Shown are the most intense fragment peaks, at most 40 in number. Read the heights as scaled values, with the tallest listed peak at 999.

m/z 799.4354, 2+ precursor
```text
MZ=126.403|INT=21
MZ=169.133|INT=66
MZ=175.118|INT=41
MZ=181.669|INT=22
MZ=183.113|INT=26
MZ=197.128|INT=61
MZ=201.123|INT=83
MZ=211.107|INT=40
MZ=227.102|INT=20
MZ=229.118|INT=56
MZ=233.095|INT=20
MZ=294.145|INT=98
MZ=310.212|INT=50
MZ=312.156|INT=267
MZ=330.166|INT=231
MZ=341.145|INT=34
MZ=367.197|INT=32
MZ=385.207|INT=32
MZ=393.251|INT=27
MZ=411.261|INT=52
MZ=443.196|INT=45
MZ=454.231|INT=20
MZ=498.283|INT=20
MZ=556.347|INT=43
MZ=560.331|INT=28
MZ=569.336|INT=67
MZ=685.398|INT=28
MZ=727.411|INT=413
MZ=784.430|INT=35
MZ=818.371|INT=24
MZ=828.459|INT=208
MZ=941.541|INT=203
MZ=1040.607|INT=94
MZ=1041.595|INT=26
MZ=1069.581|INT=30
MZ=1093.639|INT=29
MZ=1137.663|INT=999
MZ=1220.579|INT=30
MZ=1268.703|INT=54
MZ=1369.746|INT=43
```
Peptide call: EVTMPVLTPGSTPLR
Reliability: confident
Elemental formula: C70H120N18O22S | Cleavages seen: 8 of 14 | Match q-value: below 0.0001 | Protein's organism: Mycobacterium tuberculosis | Measured neutral mass: 1596.856 Da
Assigned peaks: internal-PV-28 169.133; y1 175.118; internal-PV 197.128; a2 201.123; b2-18 211.107; b2 229.118; internal-TM 233.095; internal-PVL 310.212; b3-18 312.156; b3 330.166; internal-PVLT 411.261; b4-18 443.196; y11-18^2 560.331; y11^2 569.336; y7 727.411; y8 828.459; y9 941.541; y10 1040.607; y11 1137.663; y12 1268.703; y13 1369.746

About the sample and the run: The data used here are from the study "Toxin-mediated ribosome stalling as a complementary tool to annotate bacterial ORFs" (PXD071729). Organism of origin: Mycobacterium tuberculosis H37Rv. The protein sample was treated with trypsin for digestion. Mass spectrometer used: Orbitrap Eclipse.